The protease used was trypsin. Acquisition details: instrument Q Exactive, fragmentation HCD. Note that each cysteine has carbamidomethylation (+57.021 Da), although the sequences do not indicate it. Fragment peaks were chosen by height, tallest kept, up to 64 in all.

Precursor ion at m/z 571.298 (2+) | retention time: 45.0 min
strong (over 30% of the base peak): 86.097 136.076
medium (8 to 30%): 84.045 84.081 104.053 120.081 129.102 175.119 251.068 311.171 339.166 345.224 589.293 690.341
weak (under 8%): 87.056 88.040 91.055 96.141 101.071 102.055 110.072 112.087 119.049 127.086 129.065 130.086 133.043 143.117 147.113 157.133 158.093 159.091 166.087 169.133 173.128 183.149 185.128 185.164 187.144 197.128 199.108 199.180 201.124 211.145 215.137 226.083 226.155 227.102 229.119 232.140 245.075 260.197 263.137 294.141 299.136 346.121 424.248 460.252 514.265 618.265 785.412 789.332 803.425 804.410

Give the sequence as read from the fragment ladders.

The precursor at m/z 571.298 with charge 2+ has a neutral mass of 1140.581 Da.

y ladder, read from the C-terminal end, beginning with water plus a proton (19.018):
y1 175.119: +156.101 = R
y2 232.140: +57.021 = G
y3 345.224: +113.084 = L/I
y4 460.252: +115.028 = D
y5 589.293: +129.041 = E
y6 690.341: +101.048 = T
y7 803.425: +113.084 = L/I
MH+ minus the last y ion: 338.16 = an unresolved gap

We read the b series from the N-terminus, starting from a proton (1.007):
b? 226.083: +225.076 = an unresolved gap
b? 339.166: +113.083 = L/I

From these steps alone: [225.076]LLTEDLGR. I and L are not distinguished.

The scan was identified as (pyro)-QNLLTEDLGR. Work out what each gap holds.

(pyro)-QN weighs 225.075, for the gap of 225.076.
Peptide mass: 1140.578 Da (calculated).

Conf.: 0.99
Assignments: a1 84.045; imm(L/I) 86.097; imm(N) 87.056; imm(D) 88.040; imm(Q) 101.071; imm(E) 102.055; imm(R-NH3) 112.087; y1-NH3 158.093; y1 175.119; internal-LT-CO 187.144; internal-LT-H2O 197.128; internal-DL-CO 201.124; internal-LT 215.137; b2 226.083; internal-DL 229.119; y2 232.140; internal-ED 245.075; a3 311.171; b3 339.166; y3 345.224; y4 460.252; y5 589.293; y6 690.341; y7-H2O 785.412; y7 803.425